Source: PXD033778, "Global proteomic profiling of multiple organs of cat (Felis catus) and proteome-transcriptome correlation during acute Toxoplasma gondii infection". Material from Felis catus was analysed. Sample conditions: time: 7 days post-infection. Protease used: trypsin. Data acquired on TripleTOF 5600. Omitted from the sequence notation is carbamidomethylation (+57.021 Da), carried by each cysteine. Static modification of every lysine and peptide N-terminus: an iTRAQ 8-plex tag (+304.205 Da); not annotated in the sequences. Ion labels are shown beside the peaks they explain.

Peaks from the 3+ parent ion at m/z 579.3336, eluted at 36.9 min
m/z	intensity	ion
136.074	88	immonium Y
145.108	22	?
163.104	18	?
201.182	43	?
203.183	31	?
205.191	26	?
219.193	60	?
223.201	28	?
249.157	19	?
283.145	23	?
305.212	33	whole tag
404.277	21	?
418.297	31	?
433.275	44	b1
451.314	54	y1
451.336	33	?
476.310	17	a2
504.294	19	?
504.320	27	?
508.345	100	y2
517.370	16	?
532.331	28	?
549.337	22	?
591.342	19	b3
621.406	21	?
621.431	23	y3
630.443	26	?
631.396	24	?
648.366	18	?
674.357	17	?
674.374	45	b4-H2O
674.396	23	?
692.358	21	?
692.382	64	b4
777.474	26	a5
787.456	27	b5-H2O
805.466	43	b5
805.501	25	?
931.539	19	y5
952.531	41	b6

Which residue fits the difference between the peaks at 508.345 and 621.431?
That is a gap of 113.086, so it matches leucine or isoleucine (L/I) (residue mass 113.084).

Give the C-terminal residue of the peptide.
Residue: lysine (K).

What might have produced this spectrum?
QASTLFYLGK, probability 0.90

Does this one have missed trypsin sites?
It has none.

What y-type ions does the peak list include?
y1, y2, y3 and y5.

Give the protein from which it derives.
SAM domain-containing protein (SAMD9L, A0ABI7WMZ1), residues 1477 to 1486.

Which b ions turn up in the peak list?
b1, b3, b4, b5 and b6.